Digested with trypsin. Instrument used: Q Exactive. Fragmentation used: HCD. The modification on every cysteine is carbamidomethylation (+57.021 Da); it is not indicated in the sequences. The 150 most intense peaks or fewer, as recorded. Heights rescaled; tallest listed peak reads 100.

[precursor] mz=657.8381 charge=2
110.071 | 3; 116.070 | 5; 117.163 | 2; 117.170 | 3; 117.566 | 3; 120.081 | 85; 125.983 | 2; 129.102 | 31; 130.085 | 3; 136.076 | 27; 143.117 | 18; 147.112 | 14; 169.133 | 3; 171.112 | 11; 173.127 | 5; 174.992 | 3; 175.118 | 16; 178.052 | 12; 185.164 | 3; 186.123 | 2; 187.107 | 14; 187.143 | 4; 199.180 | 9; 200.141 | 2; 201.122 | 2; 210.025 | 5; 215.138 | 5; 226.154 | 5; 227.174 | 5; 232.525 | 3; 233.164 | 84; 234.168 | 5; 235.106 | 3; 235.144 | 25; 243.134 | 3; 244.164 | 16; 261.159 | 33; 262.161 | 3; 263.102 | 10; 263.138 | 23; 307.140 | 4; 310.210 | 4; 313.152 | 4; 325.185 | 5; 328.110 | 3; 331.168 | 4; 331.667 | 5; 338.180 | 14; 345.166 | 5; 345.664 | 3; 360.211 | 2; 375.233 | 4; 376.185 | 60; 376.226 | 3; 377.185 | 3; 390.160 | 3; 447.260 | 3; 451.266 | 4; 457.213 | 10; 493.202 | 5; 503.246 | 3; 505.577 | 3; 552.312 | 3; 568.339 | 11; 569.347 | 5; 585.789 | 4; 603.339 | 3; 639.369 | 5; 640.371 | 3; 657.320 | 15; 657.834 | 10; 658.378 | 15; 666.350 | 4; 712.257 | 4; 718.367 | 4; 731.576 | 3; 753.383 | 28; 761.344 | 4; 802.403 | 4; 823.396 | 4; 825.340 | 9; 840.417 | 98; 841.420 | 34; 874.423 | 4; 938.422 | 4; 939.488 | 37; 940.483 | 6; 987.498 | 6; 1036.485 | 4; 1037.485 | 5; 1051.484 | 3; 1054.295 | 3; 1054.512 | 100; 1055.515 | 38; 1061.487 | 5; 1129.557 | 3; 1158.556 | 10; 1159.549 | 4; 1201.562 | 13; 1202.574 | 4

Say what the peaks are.
| m/z | ion |
|---|---|
| 175.118 | y1 |
| 338.180 | y2 |
| 451.266 | y3 |
| 552.312 | y4 |
| 666.350 | y5 |
| 753.383 | y6 |
| 840.417 | y7 |
| 939.488 | y8 |
| 1054.512 | y9 |
| 1201.562 | y10 |
| 261.159 | b2 |
| 376.185 | b3 |
| 823.396 | y7-NH3 |
| 1036.485 | y9-H2O |
| 1037.485 | y9-NH3 |
| 233.164 | a2 |
| 657.834 | precursor(2+) |
| 187.107 | int(VS) |
| 187.143 | int(TI-CO) |
| 215.138 | int(TI) |
| 235.106 | int(FD-CO) |
| 263.102 | int(FD) |
| 390.160 | int(SSNT) |
| 120.081 | Imm-F |
| 136.076 | Imm-Y |
| 234.168 | a2 iso1 |
| 262.161 | b2 iso1 |
| 377.185 | b3 iso1 |
| 841.420 | y7 iso1 |
| 1055.515 | y9 iso1 |
| 1202.574 | y10 iso1 |

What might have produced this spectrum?
LFDVSSNTIYR (0.99)

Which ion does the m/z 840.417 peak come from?
m/z 840.417 is due to y7, that is, the last 7 residues (SSNTIYR), charge 1+.

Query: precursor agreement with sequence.
Theoretical m/z = 657.8381, thus error = +0.1 ppm.